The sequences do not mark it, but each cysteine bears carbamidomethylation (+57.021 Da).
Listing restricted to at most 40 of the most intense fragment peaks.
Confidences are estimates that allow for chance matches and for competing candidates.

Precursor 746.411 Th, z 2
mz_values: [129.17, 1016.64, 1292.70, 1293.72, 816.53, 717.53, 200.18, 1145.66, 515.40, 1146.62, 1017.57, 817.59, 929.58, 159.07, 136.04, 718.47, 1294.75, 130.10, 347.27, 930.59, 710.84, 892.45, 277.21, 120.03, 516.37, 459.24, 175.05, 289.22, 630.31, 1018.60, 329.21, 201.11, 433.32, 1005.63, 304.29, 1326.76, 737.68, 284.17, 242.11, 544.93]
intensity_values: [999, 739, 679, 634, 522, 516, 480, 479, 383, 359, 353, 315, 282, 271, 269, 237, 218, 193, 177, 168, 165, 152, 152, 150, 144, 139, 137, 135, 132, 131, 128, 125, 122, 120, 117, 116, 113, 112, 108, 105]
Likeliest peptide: AKFESLVSDLINR - 99%
Molecular formula: C66H110N18O21 | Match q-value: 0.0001 | Species: Exaiptasia diaphana
Assigned peaks: {"y9": 1016.64, "y11": 1292.70, "y11 isotope": 1293.72, "y7": 816.53, "y6": 717.53, "b2": 200.18, "y10": 1145.66, "y4": 515.40, "y10 isotope": 1146.62, "y9 isotope": 1017.57, "y7 isotope": 817.59, "y8": 929.58, "y6 isotope": 718.47, "b3": 347.27, "y8 isotope": 930.59, "y12++": 710.84, "imm. F": 120.03, "y4 isotope": 516.37, "b4-NH3": 459.24, "y1": 175.05, "y2": 289.22, "y5": 630.31, "b3-H2O": 329.21, "p-H2O++": 737.68}

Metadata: Source species: Exaiptasia diaphana. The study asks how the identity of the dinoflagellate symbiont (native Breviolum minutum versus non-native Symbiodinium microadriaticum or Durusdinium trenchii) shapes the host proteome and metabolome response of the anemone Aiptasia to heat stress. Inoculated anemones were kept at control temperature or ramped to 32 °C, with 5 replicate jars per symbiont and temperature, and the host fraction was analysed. Protease for the digest: trypsin. MS instrument: Orbitrap Fusion Lumos | fragmentation: HCD. Expect fragment mass errors of up to 0.5 m/z.